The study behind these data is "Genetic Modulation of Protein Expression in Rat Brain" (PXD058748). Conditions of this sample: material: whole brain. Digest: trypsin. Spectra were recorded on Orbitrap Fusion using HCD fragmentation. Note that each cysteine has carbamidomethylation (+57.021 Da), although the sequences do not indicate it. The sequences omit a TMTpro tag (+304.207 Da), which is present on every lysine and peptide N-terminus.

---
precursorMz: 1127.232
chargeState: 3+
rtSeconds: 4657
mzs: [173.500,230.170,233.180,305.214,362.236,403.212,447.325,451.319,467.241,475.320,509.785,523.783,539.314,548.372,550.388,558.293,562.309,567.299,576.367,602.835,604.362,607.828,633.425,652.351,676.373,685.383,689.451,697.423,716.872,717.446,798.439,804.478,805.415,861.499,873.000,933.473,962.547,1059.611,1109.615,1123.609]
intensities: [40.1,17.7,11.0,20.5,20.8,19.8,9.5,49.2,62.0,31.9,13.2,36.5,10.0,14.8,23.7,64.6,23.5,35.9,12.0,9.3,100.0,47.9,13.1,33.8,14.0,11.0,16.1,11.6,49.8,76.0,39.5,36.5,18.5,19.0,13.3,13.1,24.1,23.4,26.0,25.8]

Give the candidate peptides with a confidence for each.
AYHEQLSVAEITSSCFEPNSQM[Oxidation]VK
Match probability: 99%
Alternative assignments: nothing close

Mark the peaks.
whole tag: 305.214
b4^2: 403.212
y1: 451.319
b5^2: 467.241
b6^2: 523.783
b2: 539.314
y2: 550.388
b7-H2O^2: 558.293
y7^2: 562.309
b7^2: 567.299
b8-H2O^2: 607.828
y3-CH4SO: 633.425
b9^2: 652.351
b3: 676.373
y3: 697.423
b10^2: 716.872
b4: 805.415
b5: 933.473
y7-CH4SO: 1059.611
y7: 1123.609